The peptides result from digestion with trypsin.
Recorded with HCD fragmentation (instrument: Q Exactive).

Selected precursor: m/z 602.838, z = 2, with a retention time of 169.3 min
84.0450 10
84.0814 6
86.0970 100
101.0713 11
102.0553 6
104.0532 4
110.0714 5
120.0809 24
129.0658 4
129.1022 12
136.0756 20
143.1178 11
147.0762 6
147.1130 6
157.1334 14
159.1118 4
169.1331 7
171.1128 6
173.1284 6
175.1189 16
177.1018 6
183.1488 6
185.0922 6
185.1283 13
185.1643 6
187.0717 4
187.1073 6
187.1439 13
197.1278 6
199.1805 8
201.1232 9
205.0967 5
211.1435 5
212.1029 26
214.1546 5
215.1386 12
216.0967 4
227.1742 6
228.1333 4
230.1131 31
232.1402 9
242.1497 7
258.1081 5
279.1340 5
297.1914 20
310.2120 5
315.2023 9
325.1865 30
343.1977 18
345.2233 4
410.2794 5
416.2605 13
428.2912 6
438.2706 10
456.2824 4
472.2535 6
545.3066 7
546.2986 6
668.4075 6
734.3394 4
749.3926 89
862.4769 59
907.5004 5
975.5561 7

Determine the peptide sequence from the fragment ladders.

The precursor appears at m/z 602.838 with charge 2+; its neutral mass is 1203.661 Da.

With water plus a proton (19.018) as the starting point, the y ladder from the C-terminus reads:
y1 175.1189: +156.1011 = R
y2 232.1402: +57.0213 = G
y3 345.2233: +113.0831 = L/I
y4 416.2605: +71.0372 = A
y5 545.3066: +129.0461 = E
y7 749.3926: +204.0860 = a gap that may be F + G (this step gives no order)
y8 862.4769: +113.0843 = L/I
y9 975.5561: +113.0792 = L/I
MH+ - last y ion: 229.11 = a gap that may be Q + T (this step gives no order)

b ions, from the N-terminus, starting at a proton (1.007):
b? 129.0658: +128.0585 = a gap that may be Q, or A + G (this step gives no order)
b? 230.1131: +101.0473 = T
b? 343.1977: +113.0846 = L/I
b? 456.2824: +113.0847 = L/I

Result: (128.0585 Da)TLL(204.0860 Da)EALGR, incomplete where a mass is shown. Mass does not tell L from I, so L stands for either.

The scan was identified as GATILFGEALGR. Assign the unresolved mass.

GA weighs 128.059, for the gap of 128.0585.
FG weighs 204.090, for the gap of 204.0860.
Peptide mass: 1203.661 Da (calculated).

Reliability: 99%
Interpreted peaks: y1 = 175.1189, y2 = 232.1402, y3 = 345.2233, y4 = 416.2605, y5 = 545.3066, y7 = 749.3926, y8 = 862.4769, y9 = 975.5561, b2 = 129.0658, b3 = 230.1131, b4 = 343.1977, b5 = 456.2824, b3-H2O = 212.1029, b4-H2O = 325.1865, b5-H2O = 438.2706, a2 = 101.0713, a4 = 315.2023, internal LG-CO = 143.1178, internal AL-CO = 157.1334, internal LG = 171.1128, internal FG-CO = 177.1018, internal AL = 185.1283, internal GE = 187.0717, internal TI-CO = 187.1439, internal TI-H2O = 197.1278, internal IL-CO = 199.1805, internal FG = 205.0967, internal TI = 215.1386, internal IL = 227.1742, internal ALG = 242.1497, internal GEA = 258.1081, imm. E-H2O = 84.0450, imm. L/I = 86.0970, imm. E = 102.0553, imm. F = 120.0809